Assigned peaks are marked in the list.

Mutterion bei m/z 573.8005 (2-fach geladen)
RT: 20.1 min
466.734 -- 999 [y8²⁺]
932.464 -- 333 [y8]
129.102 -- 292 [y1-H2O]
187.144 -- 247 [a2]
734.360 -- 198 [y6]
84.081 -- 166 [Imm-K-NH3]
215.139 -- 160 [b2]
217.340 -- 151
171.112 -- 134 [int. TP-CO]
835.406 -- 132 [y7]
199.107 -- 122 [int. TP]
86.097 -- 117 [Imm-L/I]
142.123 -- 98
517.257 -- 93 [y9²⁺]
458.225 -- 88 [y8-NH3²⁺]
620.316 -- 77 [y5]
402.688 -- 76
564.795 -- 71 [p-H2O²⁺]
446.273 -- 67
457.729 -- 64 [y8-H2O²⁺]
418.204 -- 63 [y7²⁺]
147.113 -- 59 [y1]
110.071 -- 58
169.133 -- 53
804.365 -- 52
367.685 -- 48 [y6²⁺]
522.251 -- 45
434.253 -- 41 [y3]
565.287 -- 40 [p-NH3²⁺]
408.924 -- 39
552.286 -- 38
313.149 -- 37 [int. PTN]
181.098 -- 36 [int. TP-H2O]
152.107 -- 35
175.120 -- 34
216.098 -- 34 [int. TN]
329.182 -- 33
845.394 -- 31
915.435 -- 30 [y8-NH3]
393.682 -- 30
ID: LTPTNGEMRK (very high)
Modifications: none | Molecular formula: C47H83N15O16S | Precursor mass error: +0.1 ppm | Intensity explained: 81% | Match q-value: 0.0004 | Source protein: ATP-binding cassette sub-family F member 1 (Abcf1, Q6P542) | Protein's organism: Mus musculus | Observed mass: 1145.586 Da

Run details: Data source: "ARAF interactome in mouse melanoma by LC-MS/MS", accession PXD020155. Sample: Mus musculus. For digestion, trypsin was used. Which instrument and fragmentation? Q Exactive HF-X and HCD.